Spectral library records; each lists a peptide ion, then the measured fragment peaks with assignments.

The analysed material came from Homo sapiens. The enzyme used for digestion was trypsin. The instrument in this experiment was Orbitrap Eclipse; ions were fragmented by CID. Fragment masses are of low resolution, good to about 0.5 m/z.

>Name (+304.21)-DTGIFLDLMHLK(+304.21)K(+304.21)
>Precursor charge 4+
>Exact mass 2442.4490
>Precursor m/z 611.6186
(269.08, 2)
(333.19, 3)
(342.20, 3)
(376.30, 16)
(377.23, 3)
(378.63, 21)
(382.24, 3)
(388.29, 6)
(419.61, 13)
(420.31, 7) [b1]
(422.36, 7)
(442.32, 71) [y2^2]
(450.61, 6)
(451.35, 42) [y1]
(452.30, 9) [y1 13C]
(460.08, 14) [y6^3]
(464.32, 3)
(467.34, 3)
(476.35, 12) [b6^2]
(489.27, 4)
(495.23, 3)
(498.75, 65) [y7^3]
(499.44, 21)
(501.62, 2)
(522.40, 15)
(523.37, 6)
(524.90, 5)
(530.57, 4)
(531.78, 2)
(533.97, 6)
(536.17, 9) [y8^3]
(546.30, 3)
(549.89, 5)
(554.24, 3)
(555.67, 8)
(556.35, 3)
(558.66, 3)
(561.74, 2)
(564.36, 6)
(566.60, 7)
(567.50, 100) [y4^2]
(568.37, 3)
(574.98, 2)
(578.40, 8) [b3]
(579.31, 4) [b3 13C]
(580.53, 2)
(585.17, 14) [y9^3]
(589.03, 2)
(590.49, 15) [b8^2]
(593.72, 4)
(595.40, 2)
(599.68, 6)
(602.93, 7)
(633.05, 41) [y5^2]
(635.51, 3)
(647.29, 17)
(648.53, 2)
(651.38, 3)
(655.92, 6)
(661.49, 5)
(665.06, 19)
(689.41, 14) [y6^2]
(690.57, 4)
(691.47, 56) [b4]
(692.40, 20) [b4 13C]
(710.64, 7)
(722.61, 5)
(723.53, 2)
(724.62, 25) [b10^2]
(725.69, 3)
(737.97, 5)
(739.08, 6)
(747.12, 40) [y7^2]
(753.46, 3)
(757.01, 8)
(761.93, 66)
(763.10, 43)
(764.01, 26)
(767.10, 3)
(771.53, 4)
(773.24, 4)
(781.12, 25) [b11^2]
(796.84, 3)
(803.67, 13) [y8^2]
(834.54, 3)
(836.85, 6)
(838.51, 21) [b5]
(839.48, 11) [b5 13C]
(850.97, 3)
(876.92, 7)
(877.85, 2)
(934.23, 2)
(951.60, 4) [b6]
(1065.16, 3)
(1066.62, 27) [b7]
(1067.62, 13) [b7 13C]
(1179.65, 5) [b8]
(1180.57, 4) [b8 13C]
(1310.70, 10) [b9]
(1311.81, 8) [b9 13C]
How sure: 99%

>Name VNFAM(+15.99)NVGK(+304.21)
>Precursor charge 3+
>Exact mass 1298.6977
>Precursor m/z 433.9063
(186.12, 2)
(214.14, 1)
(226.18, 2)
(254.69, 6) [y2^2]
(269.99, 1)
(304.19, 3) [y3^2]
(305.23, 1)
(323.24, 1)
(333.15, 1)
(347.18, 5) [b6^2]
(361.16, 4) [b3]
(374.16, 14)
(380.72, 2)
(382.73, 88)
(388.40, 2)
(396.72, 59) [b7^2]
(401.04, 1)
(411.21, 2)
(416.10, 2) [b8-18^2]
(416.79, 7)
(419.94, 2)
(422.14, 3)
(424.44, 1)
(425.22, 9) [b8^2]
(427.99, 2)
(451.30, 12) [y1]
(452.32, 1) [y1 13C]
(507.34, 3)
(508.35, 100) [y2]
(509.18, 6) [y2 13C]
(535.00, 3)
(572.84, 1)
(579.37, 7) [b5]
(592.07, 2)
(600.79, 3) [y8^2]
(636.45, 1)
(639.32, 1)
(693.33, 15) [b6]
(694.14, 2) [b6 13C]
(792.37, 2) [b7]
How sure: 99%